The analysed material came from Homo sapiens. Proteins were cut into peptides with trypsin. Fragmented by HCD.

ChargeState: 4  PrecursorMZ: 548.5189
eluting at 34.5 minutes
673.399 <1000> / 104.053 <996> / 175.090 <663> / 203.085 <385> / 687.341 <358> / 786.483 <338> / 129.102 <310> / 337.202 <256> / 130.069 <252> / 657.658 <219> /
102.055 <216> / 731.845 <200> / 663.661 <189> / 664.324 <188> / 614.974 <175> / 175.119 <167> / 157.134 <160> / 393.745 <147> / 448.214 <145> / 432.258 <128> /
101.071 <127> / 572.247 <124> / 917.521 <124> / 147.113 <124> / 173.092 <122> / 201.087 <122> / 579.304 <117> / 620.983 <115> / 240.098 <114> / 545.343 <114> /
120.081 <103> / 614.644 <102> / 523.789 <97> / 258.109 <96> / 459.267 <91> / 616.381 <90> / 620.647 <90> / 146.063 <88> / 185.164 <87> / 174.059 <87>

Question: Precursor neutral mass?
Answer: It is 2190.046 Da, since (m/z − 1.00728) × 4 gives that value.

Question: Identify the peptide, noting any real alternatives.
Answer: MAEQDNKEAQEMIGALKER
Assignment confidence: very high, 99%

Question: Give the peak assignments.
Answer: 101.071 [Imm-Q], 102.055 [Imm-E], 104.053 [Imm-M], 173.092 [internal AE-CO], 175.090 [a2], 175.119 [y1], 201.087 [internal AE], 203.085 [b2], 240.098 [internal EQ-H2O], 258.109 [internal EQ], 337.202 [y6++], 393.745 [y7++], 432.258 [y3], 459.267 [y8++], 523.789 [y9++], 545.343 [y4], 579.304 [y10-NH3++], 616.381 [y5], 620.647 [y16+++], 620.983 [y16+++ 13C], 663.661 [y17+++], 673.399 [y6], 687.341 [y18+++], 786.483 [y7], 917.521 [y8]

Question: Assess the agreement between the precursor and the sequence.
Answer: The deviation from the calculated m/z of 548.5175 is +2.5 ppm.

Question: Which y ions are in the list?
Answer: y1, y3, y4, y5, y6, y7, y8, y9, y16, y17 and y18.

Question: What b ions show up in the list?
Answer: b2.

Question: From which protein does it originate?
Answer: Cytospin-A (SPECC1L, Q69YQ0), residues 522 to 540.